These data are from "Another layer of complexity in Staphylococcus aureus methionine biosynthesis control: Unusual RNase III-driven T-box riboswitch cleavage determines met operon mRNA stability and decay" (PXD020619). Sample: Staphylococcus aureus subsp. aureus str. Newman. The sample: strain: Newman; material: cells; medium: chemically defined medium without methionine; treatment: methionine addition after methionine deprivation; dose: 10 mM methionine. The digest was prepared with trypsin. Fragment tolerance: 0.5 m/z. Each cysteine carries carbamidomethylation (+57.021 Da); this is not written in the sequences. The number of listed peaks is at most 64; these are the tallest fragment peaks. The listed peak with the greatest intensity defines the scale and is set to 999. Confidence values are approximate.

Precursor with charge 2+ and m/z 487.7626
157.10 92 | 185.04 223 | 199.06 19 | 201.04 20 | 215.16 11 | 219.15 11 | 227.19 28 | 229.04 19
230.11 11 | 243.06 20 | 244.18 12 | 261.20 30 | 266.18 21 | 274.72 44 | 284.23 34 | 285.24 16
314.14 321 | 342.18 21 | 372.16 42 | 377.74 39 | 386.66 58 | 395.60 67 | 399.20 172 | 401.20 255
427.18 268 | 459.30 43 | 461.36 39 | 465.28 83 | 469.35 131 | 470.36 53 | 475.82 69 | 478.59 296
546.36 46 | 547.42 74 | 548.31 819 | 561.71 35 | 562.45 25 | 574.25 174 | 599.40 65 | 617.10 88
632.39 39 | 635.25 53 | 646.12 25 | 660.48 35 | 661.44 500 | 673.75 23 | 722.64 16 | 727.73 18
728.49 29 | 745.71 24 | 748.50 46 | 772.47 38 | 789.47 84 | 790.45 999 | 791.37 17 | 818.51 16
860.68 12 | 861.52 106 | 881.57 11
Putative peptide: LAEIFSER(+10)
How sure: high, 99%
PTMs: a heavy SILAC label on R8
Theoretical neutral mass: 973.5108 Da
Error: -0.2 ppm
Share of listed intensity explained: 72%
Bond coverage: 5 of 7
Protein match: assimilatory sulfite reductase (NADPH) (NWMN_2518, A0A0H3KFA9)
Neutral mass: 973.511 Da
Fragment ions: 401.20 (y_3), 548.31 (y_4), 274.72 (y_4++), 661.44 (y_5), 790.45 (y_6), 861.52 (y_7), 427.18 (b_4), 574.25 (b_5), 157.10 (a_2), 399.20 (a_4), 546.36 (a_5), 185.04 (y_1 or b_2), 314.14 (y_2 or b_3), 478.59 (p-H2O++), 791.37 (y_6 iso1)